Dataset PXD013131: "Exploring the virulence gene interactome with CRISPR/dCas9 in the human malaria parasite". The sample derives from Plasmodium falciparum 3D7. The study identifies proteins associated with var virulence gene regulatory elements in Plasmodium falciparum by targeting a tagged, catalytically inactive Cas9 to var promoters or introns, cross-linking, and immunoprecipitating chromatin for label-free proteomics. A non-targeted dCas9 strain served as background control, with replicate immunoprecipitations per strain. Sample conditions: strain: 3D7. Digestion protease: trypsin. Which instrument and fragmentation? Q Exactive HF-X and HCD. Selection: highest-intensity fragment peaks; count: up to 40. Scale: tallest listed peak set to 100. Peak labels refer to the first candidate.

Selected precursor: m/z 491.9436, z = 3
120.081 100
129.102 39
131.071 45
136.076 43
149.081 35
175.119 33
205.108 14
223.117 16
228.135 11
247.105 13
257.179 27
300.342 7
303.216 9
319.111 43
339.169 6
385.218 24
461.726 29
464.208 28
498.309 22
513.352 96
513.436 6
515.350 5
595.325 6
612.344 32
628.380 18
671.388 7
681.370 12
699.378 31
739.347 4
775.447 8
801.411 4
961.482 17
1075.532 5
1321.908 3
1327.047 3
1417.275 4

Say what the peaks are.
175.12 [y1], 303.22 [y2], 513.35 [y4], 257.18 [y4++], 628.38 [y5], 775.45 [y6], 385.22 [b3], 498.31 [b4], 612.34 [b5], 699.38 [b6], 961.48 [b8], 595.33 [b5-NH3], 681.37 [b6-H2O], 671.39 [a6], 228.14 [internal LN], 120.08 [Imm-F]

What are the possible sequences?
1. RLDLNSFDPIKR (prob. 0.99)

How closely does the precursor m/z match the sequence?
Using the theoretical m/z of 491.9439, one obtains an error of -0.7 ppm.

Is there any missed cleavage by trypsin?
The missed-cleavage count is 2, with no cut after R1 and K11.

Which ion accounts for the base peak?
That peak, m/z 120.081, is Imm-F: the immonium ion of phenylalanine.